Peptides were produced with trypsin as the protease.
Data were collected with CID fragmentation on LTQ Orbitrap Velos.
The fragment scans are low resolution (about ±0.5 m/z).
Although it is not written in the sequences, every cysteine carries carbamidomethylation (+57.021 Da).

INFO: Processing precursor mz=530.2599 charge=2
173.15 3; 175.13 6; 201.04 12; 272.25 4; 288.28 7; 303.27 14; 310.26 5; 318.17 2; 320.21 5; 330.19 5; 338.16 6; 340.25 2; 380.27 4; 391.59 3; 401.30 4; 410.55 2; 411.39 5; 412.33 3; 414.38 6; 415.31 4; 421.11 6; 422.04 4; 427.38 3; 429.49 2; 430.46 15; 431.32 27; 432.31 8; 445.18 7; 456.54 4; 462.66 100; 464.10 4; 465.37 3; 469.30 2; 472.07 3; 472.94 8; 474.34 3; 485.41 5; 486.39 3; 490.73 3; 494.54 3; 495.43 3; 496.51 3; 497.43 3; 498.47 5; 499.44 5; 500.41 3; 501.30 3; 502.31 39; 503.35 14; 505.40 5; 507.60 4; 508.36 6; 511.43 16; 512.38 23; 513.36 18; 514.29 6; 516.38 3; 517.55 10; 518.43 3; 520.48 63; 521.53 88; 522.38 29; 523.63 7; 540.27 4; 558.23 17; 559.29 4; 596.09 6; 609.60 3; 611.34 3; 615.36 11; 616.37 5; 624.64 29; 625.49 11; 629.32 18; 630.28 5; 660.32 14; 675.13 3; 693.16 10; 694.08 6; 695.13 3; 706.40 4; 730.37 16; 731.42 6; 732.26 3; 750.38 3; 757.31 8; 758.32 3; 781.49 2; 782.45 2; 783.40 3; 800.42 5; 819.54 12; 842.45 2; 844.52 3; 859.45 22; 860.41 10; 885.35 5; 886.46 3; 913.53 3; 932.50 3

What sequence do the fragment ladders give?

Precursor m/z 530.2599 at 2+ works out to 1058.505 Da neutral mass.

Beginning at water plus a proton (19.018), read the y ions from the C-terminus:
y1 175.13: +156.11 = R
y2 303.27: +128.14 = K/Q
y3 431.32: +128.05 = K/Q
y4 502.31: +70.99 = A
y5 615.36: +113.05 = L/I
y6 730.37: +115.01 = D
y7 859.45: +129.08 = E
Last y ion to MH+: 200.06 = a gap, perhaps A + E, or L/I + S, or T + V

b ladder, starting at 1.007 for a proton, read from the N-terminus:
b2 201.04: +200.03 = a gap, perhaps A + E, or L/I + S, or T + V
b3 330.19: +129.15 = E
b4 445.18: +114.99 = D
b5 558.23: +113.05 = L/I
b6 629.32: +71.09 = A
b7 757.31: +127.99 = K/Q
b8 885.35: +128.04 = K/Q
The last b ion falls 156.15 short of MH+ minus water, which corresponds to R

Sequence with mass gaps: [200.03]EDLA(K/Q)(K/Q)R. L = Leu or Ile.

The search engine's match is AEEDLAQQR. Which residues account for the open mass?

200.03 Da is AE, whose residues add up to 200.080.
Total: 1058.499 Da calculated, 1058.505 Da from the precursor.

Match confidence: 0.99
Annotated peaks: 521.53 is p-H2O^2 | 502.31 is y4 | 431.32 is y3 | 859.45 is y7 | 629.32 is b6 | 558.23 is b5 | 730.37 is y6 | 430.46 is y7^2 | 303.27 is y2 | 503.35 is y4 M+1 | 201.04 is b2 | 615.36 is y5 | 860.41 is y7 M+1 | 757.31 is b7 | 432.31 is y3 M+1 | 445.18 is b4 | 175.13 is y1 | 731.42 is y6 M+1 | 330.19 is b3 | 885.35 is b8 | 630.28 is b6 M+1 | 616.37 is y5 M+1 | 559.29 is b5 M+1 | 540.27 is b5-H2O | 173.15 is a2 | 758.32 is b7 M+1 | 886.46 is b8 M+1 | 611.34 is b6-H2O | 842.45 is y7-NH3